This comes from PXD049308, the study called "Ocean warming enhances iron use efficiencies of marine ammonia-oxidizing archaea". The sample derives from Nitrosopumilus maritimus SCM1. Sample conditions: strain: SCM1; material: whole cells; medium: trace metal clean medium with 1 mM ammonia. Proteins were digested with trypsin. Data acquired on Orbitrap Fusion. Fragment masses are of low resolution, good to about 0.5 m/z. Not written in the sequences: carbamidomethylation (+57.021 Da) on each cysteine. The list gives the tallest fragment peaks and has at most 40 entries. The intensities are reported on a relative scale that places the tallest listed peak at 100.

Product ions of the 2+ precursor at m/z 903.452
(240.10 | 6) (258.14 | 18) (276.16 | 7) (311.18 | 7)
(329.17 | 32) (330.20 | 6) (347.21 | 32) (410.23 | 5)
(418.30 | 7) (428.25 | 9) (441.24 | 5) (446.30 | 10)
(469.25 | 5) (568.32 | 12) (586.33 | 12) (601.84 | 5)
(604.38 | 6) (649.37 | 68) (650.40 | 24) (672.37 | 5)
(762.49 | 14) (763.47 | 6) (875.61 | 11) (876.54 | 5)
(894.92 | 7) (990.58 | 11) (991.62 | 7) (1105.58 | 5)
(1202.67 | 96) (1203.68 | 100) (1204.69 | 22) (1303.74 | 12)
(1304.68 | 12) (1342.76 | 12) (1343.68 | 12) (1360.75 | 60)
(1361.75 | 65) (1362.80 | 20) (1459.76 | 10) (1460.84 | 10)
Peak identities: 649.37 = y5; 762.49 = y6 +I; 875.61 = y7 +I; 990.58 = y8 +D; 1105.58 = y9 +D; 1202.67 = y10 +P; 601.84 = y10²⁺; 1303.74 = y11 +T; 1360.75 = y12 +G; 1459.76 = y13 +V; 276.16 = b3 +SST; 347.21 = b4 +A; 446.30 = b5 +V; 604.38 = b7 +GT; 1342.76 = y12-H2O; 1343.68 = y12-NH3; 258.14 = b3-H2O; 329.17 = b4-H2O; 428.25 = b5-H2O; 586.33 = b7-H2O; 418.30 = a5; 650.40 = y5 iso1; 763.47 = y6 iso1; 876.54 = y7 iso1; 991.62 = y8 iso1; 1304.68 = y11 iso1; 1460.84 = y13 iso1
Proposed peptide: SSTAVGTPDDIIPTFER (0.99)
PTMs: none
Elemental formula: C78H124N20O29
Share of listed intensity explained: 66%
Source protein: Luciferase family protein (Nmar_1109, A9A4M7)
Protein positions: 313-329
Species: Nitrosopumilus maritimus
Measured neutral mass: 1804.889 Da